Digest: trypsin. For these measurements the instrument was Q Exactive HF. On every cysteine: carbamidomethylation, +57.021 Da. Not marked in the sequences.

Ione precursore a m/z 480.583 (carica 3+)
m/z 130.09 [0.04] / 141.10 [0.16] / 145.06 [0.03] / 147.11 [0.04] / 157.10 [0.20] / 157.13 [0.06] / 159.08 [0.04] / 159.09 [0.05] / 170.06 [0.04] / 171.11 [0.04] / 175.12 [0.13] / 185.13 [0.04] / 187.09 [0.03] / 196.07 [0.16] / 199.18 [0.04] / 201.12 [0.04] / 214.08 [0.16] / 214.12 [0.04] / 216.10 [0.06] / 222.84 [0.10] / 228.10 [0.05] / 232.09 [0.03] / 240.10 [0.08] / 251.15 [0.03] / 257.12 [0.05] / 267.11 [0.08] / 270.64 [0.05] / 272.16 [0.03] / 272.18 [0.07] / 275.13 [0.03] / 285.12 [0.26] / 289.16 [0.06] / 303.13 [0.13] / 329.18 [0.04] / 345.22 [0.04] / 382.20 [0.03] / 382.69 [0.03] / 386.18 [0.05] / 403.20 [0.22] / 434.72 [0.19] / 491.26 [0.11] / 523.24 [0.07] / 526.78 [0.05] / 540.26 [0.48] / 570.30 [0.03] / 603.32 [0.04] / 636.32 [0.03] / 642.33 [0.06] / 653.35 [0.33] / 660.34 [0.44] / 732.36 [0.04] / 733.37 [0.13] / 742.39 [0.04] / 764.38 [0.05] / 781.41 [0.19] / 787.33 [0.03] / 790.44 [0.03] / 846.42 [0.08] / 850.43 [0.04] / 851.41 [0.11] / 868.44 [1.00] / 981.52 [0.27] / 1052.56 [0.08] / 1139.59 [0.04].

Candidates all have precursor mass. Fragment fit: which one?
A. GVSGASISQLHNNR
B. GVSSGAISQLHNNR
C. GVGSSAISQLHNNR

C = GVGSSAISQLHNNR.

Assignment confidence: 0.99
Peak annotations: 175.12 -> y1, 289.16 -> y2, 403.20 -> y3, 540.26 -> y4, 270.64 -> y4 2+, 653.35 -> y5, 781.41 -> y6, 868.44 -> y7, 434.72 -> y7 2+, 981.52 -> y8, 491.26 -> y8 2+, 1052.56 -> y9, 526.78 -> y9 2+, 1139.59 -> y10, 570.30 -> y10 2+, 642.33 -> y12 2+, 157.10 -> b2, 214.12 -> b3, 386.18 -> y3-NH3, 523.24 -> y4-NH3, 636.32 -> y5-NH3, 764.38 -> y6-NH3, 382.69 -> y6-NH3 2+, 850.43 -> y7-H2O, 851.41 -> y7-NH3, 145.06 -> internal GS, 157.13 -> internal AI-CO, 159.08 -> internal SA, 185.13 -> internal AI, 201.12 -> internal IS, 214.08 -> internal GSS-H2O, 216.10 -> internal SQ, 232.09 -> internal GSS, 251.15 -> internal LH, 272.16 -> internal SAI, 303.13 -> internal GSSA, 329.18 -> internal ISQ